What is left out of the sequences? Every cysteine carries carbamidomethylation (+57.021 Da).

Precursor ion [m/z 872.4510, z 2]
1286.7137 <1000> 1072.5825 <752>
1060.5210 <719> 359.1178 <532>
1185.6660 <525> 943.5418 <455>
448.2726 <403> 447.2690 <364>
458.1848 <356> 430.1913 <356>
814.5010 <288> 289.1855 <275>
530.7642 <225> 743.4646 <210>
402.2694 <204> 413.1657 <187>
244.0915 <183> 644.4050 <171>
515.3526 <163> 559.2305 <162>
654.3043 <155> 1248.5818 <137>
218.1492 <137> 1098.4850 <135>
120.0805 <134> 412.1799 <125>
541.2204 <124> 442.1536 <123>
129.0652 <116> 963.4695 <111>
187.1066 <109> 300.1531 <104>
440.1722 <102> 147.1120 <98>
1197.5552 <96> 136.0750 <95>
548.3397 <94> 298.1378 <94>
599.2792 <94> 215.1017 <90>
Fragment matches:
ion	m/z
b2	129.0652
y1	147.1120
DV-CO internal	187.1066
DV internal	215.1017
y2	218.1492
b3	244.0915
y3	289.1855
EAV internal	300.1531
b4	359.1178
y4	402.2694
a5	430.1913
b5-H2O	440.1722
b5	458.1848
y5	515.3526
b6-H2O	541.2204
b6	559.2305
b7-H2O	654.3043
y7	743.4646
y8	814.5010
y9	943.5418
y10	1072.5825
y11	1185.6660
y12	1286.7137
Match: GADDVTLEEAVELLAAK
Assignment confidence: confident, 99%
Modified residues: none
Chemical formula: C75H126N18O29
Calculated monoisotopic mass: 1742.8938 Da
Precursor mass error: -3.6 ppm
Intensity explained: 66%
Bond coverage: 14 of 16

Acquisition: Protease: trypsin. Spectra from Q Exactive, fragmentation method HCD.